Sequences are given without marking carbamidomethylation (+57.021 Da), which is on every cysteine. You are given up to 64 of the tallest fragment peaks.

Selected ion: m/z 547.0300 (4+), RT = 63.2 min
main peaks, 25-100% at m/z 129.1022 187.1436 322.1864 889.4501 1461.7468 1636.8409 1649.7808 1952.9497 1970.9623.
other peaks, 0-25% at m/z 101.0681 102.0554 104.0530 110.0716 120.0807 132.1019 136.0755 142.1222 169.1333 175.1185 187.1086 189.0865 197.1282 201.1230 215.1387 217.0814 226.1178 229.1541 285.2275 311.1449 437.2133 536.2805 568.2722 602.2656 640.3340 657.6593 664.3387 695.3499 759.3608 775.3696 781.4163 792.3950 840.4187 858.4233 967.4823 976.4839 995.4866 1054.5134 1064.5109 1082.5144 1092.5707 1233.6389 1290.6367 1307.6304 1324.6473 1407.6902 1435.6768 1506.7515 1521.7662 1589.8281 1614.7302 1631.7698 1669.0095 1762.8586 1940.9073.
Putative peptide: TISEEERKVHSPQQVDFR
Match probability: 99%
Modifications: none; Cleavages seen: 10 of 17; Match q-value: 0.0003; Protein match: Myosin light chain kinase, smooth muscle (Mylk, Q6PDN3); Location: 925-942
Annotated peaks:
102.0554	imm(E)
110.0716	imm(H)
120.0807	imm(F)
175.1185	y(1)
187.1436	a(2)
189.0865	internal SE-CO
197.1282	b(2)-H2O
201.1230	internal IS
215.1387	b(2)
217.0814	internal SE
226.1178	internal PQ
322.1864	y(2)
437.2133	y(3)
536.2805	y(4)
568.2722	internal PQQVD
657.6593	y(16)^3+
664.3387	y(5)
695.3499	y(17)^3+
775.3696	y(6)-NH3
792.3950	y(6)
889.4501	y(7)
976.4839	y(8)
1521.7662	b(13)
1952.9497	y(16)-H2O
1970.9623	y(16)

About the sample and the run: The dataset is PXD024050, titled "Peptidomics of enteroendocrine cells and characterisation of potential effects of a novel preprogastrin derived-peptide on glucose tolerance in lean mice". This one is from Mus musculus. Protease digestion: not performed. Instrument = Q Exactive.